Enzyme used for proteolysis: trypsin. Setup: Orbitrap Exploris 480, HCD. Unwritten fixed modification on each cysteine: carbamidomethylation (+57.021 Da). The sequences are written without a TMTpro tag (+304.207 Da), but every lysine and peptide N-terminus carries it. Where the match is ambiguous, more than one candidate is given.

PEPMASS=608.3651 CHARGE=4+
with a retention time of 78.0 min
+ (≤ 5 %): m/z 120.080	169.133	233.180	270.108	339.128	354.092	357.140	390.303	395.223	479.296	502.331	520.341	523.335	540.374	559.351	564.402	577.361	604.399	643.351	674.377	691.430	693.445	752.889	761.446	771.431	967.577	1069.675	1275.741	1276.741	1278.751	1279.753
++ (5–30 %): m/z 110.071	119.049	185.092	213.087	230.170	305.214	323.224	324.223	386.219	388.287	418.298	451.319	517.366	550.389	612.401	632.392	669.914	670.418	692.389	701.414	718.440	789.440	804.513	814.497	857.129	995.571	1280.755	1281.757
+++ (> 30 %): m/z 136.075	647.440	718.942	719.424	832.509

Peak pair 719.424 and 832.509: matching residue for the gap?
Gap: 113.085 | Match: leucine or isoleucine (L/I) | Residue mass: 113.084

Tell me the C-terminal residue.
That is lysine (K).

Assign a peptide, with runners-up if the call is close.
LVN(+0.98)SLYPDGSKPVK [0.99]

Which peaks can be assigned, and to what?
Y immonium at 136.075, y3 at 647.440, b5 at 832.509, b4 at 719.424, y8(2+) 13C at 718.942, y8(2+) at 718.440, y1 at 451.319, cleaved tag at 305.214, b1 at 418.298, b4-18 at 701.414, b3 at 632.392, b2 at 517.366, y6(2+) at 612.401, a5 at 804.513, b6 at 995.571, int. PD at 213.087, int. PDGSK at 789.440, y7(2+) 13C at 670.418, b5-18 at 814.497, y3(2+) at 324.223, y2 at 550.389, int. DGSK at 692.389, int. PD-28 at 185.092, y7(2+) at 669.914, int. GSK at 577.361, int. PDG at 270.108, a6 at 967.577, y8(3+) at 479.296, y4(2+) at 540.374, int. PDGS at 357.140, a1 at 390.303, int. GSK-18 at 559.351, a3 at 604.399, a4 at 691.430, int. SK at 520.341, int. SK-18 at 502.331